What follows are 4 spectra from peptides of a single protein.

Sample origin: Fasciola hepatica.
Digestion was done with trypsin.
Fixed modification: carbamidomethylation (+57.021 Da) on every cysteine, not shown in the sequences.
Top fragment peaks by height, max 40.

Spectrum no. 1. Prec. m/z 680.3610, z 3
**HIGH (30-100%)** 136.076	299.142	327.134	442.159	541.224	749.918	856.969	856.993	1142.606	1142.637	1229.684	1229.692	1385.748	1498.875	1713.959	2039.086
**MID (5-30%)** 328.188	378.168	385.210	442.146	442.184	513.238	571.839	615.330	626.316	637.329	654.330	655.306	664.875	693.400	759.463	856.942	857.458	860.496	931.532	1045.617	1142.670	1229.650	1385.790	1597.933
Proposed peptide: YYDVLGVSPNATLEEIKK [99%]
Peak assignments: [(1385.75, "y13"), (442.16, "b3"), (299.14, "a2"), (1498.88, "y14"), (749.92, "y14^2"), (1142.64, "y10"), (856.97, "y16^2"), (136.08, "immonium Y"), (1229.68, "y11"), (327.13, "b2"), (541.22, "b4"), (626.32, "int PNATLE"), (1597.93, "y15"), (860.50, "y7"), (615.33, "y11^2"), (759.46, "y6"), (931.53, "y8"), (328.19, "int DVL"), (664.88, "y12^2")]

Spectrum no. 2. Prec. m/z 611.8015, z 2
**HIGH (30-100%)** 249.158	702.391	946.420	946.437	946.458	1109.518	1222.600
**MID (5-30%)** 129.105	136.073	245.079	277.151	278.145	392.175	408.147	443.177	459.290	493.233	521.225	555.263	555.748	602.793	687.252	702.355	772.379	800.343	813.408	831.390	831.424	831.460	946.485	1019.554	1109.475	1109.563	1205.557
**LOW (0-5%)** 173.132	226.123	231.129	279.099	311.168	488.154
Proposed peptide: IYDEGGEQAIK [99%]
Peak assignments: [(1222.60, "prec"), (946.46, "y9"), (249.16, "a2"), (1109.52, "y10"), (702.39, "y7"), (277.15, "b2"), (831.42, "y8"), (136.07, "immonium Y"), (813.41, "y8-H2O"), (493.23, "a4"), (459.29, "y4"), (521.23, "b4"), (555.26, "y10^2"), (602.79, "prec-H2O^2"), (392.18, "b3"), (245.08, "int DE"), (279.10, "int YD")]

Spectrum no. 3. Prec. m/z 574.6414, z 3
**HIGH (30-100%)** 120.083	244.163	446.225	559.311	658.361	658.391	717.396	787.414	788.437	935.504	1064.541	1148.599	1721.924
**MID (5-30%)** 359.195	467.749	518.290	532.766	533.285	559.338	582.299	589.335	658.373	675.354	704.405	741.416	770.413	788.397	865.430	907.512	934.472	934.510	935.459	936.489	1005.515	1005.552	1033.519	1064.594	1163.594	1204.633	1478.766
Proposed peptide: FKEIAQAFEVISDPK [99%]
Peak assignments: [(787.41, "y7"), (244.16, "y2"), (788.44, "b7"), (559.31, "y5"), (446.23, "y4"), (935.50, "b8"), (717.40, "b6"), (1064.54, "b9"), (120.08, "immonium F"), (1163.59, "b10"), (1478.77, "b13"), (1005.52, "y9"), (770.41, "b7-H2O"), (934.47, "y8"), (467.75, "y8^2"), (788.40, "b14^2"), (589.34, "b5"), (359.20, "y3"), (518.29, "b4"), (658.37, "y6"), (532.77, "b9^2"), (1204.63, "y11"), (582.30, "b10^2")]

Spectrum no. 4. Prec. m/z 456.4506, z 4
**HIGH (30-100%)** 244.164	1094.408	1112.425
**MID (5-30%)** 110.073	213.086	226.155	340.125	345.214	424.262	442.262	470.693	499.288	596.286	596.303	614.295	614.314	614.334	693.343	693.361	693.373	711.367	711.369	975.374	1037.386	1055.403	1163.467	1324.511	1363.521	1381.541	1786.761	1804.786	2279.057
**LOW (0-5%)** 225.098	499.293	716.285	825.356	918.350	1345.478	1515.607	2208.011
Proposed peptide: HSDVRDDDDGPDGPTPK [99%]
Peak assignments: [(1112.43, "b10"), (1094.41, "b10-H2O"), (244.16, "y2"), (499.29, "y5"), (1055.40, "b9"), (614.31, "y6"), (470.69, "b8^2"), (340.13, "b3"), (596.30, "y6-H2O"), (442.26, "y4"), (693.36, "y7-H2O"), (711.37, "y7"), (1324.51, "b12"), (110.07, "immonium H"), (226.16, "y2-H2O"), (1381.54, "b13"), (1037.39, "b9-H2O"), (213.09, "int PD"), (345.21, "y3"), (1363.52, "b13-H2O"), (825.36, "b7"), (225.10, "b2")]

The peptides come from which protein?
DnaJ like protein subfamily A member 1 (D915_004076, A0A2H1CGR4).

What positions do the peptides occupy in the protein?
YYDVLGVSPNATLEEIKK (7-24), FKEIAQAFEVISDPK (45-59), IYDEGGEQAIK (63-73), HSDVRDDDDGPDGPTPK (380-396).

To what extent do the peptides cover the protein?
Out of 402 residues, 61; that is 15%.